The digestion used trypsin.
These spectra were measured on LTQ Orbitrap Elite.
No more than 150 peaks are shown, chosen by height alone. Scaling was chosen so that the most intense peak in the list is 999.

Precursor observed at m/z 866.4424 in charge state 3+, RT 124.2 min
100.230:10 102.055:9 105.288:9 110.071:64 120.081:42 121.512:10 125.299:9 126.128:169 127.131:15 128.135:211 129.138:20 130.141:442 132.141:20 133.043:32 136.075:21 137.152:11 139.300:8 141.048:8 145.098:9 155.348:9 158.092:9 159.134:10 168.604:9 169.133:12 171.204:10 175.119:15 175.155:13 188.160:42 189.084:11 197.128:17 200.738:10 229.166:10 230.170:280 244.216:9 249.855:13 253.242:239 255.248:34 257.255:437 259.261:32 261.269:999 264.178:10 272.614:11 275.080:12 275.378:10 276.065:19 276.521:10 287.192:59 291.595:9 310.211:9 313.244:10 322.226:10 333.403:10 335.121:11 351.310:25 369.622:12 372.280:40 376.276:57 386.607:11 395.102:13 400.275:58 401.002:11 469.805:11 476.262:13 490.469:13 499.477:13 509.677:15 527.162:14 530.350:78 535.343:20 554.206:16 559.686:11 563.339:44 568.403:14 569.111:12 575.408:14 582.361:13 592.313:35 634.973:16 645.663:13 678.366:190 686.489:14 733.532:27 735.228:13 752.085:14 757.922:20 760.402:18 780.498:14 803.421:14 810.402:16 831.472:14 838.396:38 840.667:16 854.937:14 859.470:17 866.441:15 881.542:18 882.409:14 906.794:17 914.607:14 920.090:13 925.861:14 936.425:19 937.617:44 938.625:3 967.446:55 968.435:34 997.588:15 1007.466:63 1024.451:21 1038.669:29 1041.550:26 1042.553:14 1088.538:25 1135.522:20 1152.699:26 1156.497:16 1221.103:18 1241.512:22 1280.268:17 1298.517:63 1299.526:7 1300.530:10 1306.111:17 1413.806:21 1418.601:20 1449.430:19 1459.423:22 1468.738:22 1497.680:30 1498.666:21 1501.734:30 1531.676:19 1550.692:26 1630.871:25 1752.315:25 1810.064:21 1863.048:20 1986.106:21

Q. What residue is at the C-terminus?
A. K (lysine).

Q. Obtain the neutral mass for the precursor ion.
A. The value is 2596.305 Da, the product of (m/z − 1.00728) and 3.

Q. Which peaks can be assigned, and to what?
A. 376.276 is y1 +K(tmt), 733.532 is y2 +K(tmt), 937.617 is y4 +GF, 1038.669 is y5 +T, 1152.699 is y6 +N, 1413.806 is y9 +GGF, 1630.871 is y11 +GC(cam), 287.192 is b1 +(tmt)-G, 400.275 is b2 +L, 563.339 is b3 +Y, 678.366 is b4 +D, 838.396 is b5 +C(cam), 967.446 is b6 +E, 1024.451 is b7 +G, 1241.512 is b9 +C(cam)G, 1298.517 is b10 +G, 372.280 is a2, 535.343 is a3, 810.402 is a5, 866.441 is prec 3+, 275.080 is internal GC(cam)G, 102.055 is imm. E, 120.081 is imm. F, 133.043 is imm. C(cam), 136.075 is imm. Y, 230.170 is intact tag, 126.128 is tag reporter, 127.131 is tag reporter, 128.135 is tag reporter, 129.138 is tag reporter, 130.141 is tag reporter, 938.625 is y4 M+1, 1299.526 is b10 M+1, 1300.530 is b10 M+2

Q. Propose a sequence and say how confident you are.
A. (tmt)-GLYDC(cam)EGC(cam)GGFNTGFK(tmt)K(tmt) (0.99)

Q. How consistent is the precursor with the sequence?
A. From the calculated m/z, 866.4414, an error of +1.2 ppm follows.

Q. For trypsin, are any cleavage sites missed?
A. Total missed: 1 (after K16).